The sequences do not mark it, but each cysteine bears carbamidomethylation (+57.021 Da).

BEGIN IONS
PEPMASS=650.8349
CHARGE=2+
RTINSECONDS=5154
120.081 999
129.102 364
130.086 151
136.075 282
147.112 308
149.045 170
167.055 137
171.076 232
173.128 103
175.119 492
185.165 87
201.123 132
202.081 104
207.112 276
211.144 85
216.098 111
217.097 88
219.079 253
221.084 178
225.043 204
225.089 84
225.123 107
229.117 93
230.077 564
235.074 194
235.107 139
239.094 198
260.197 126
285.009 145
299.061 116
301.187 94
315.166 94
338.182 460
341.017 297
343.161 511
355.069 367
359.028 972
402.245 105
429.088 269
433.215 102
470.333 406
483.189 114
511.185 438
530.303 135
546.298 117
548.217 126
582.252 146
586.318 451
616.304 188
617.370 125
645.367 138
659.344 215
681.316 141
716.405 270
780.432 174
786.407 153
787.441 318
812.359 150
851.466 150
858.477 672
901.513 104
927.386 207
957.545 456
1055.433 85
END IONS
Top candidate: FSTNAYM[Oxidation]PLLK (high, 99%)
Modifications: oxidation on M7
Calculated monoisotopic mass: 1299.6533 Da
Bonds covered: 7 of 10
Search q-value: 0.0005
Source protein: tRNA (guanosine(18)-2'-O)-methyltransferase TARBP1 (TARBP1, Q13395)
Organism: Homo sapiens
Order not shown by the fragments: F1-S2, T3-N4, P8-L9
What each peak is: 120.081 immonium F, 129.102 y1-H2O, 130.086 y1-NH3, 136.075 immonium Y, 147.112 y1, 207.112 a2, 217.097 b2-H2O, 235.107 b2, 260.197 y2, 470.333 y4, 617.370 y5, 780.432 y6, 851.466 y7, 901.513 y8-CH4SO

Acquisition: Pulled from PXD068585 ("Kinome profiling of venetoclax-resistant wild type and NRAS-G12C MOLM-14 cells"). The sample was sourced from Homo sapiens. Conditions of this sample: strain: MOLM-14; material: cells; genotype: NRAS G12C; extract: multiplexed kinase inhibitor bead enrichment. Digestion of the proteins employed trypsin. Note that the data were acquired on Q Exactive HF with HCD fragmentation.